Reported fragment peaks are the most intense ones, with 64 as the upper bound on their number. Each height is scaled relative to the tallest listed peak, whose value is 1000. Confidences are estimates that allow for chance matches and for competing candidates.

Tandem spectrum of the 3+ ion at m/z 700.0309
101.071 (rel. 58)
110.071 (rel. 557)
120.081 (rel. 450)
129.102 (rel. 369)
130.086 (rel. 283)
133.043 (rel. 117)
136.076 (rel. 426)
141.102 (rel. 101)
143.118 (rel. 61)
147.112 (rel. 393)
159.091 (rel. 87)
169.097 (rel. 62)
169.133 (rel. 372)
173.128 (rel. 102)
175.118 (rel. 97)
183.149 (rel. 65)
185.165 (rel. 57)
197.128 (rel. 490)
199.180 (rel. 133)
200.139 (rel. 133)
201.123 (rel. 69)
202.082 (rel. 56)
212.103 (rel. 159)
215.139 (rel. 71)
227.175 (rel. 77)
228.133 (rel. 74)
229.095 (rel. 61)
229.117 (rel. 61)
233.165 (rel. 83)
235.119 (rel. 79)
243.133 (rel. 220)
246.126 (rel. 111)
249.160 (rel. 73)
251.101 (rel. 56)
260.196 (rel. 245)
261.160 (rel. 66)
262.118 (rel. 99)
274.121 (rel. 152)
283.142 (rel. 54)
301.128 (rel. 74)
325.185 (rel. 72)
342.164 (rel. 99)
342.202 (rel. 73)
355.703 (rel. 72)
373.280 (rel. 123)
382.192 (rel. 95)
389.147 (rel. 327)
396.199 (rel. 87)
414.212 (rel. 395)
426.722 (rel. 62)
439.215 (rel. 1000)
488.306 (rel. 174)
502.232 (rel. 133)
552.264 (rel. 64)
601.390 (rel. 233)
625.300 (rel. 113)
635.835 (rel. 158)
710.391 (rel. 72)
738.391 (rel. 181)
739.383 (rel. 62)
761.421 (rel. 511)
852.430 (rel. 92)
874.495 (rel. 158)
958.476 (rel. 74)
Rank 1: IYHPNINSNGNIC(cam)LDILK [99%]
Modified residues: carbamidomethylation on C13; Monoisotopic mass: 2097.0677 Da; Precursor mass error: +1.5 ppm; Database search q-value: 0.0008; Stretches of unproven order: I1-H3, P4-I6, S8-I12
Fragment ions: 147.112 [y1], 260.196 [y2], 373.280 [y3], 488.306 [y4], 601.390 [y5], 761.421 [y6], 414.212 [b3], 738.391 [b6], 852.430 [b7], 426.722 [b7^2], 129.102 [y1-H2O], 130.086 [y1-NH3], 396.199 [b3-H2O], 249.160 [a2], 710.391 [a6], 325.185 [internal PNI], 342.202 [internal LDI], 389.147 [internal C(cam)LD], 502.232 [internal IC(cam)LD], 110.071 [H immonium], 133.043 [C(cam) immonium], 136.076 [Y immonium]

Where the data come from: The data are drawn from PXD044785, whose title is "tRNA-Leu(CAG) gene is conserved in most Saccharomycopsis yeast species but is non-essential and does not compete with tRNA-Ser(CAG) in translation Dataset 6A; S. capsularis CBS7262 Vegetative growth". Source organism: Saccharomycopsis capsularis. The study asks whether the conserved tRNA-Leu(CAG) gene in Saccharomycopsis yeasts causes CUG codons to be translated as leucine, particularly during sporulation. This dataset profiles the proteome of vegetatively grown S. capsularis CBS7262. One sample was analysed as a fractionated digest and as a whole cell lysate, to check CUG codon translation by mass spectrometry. The protease used was trypsin. Setup: Q Exactive, HCD.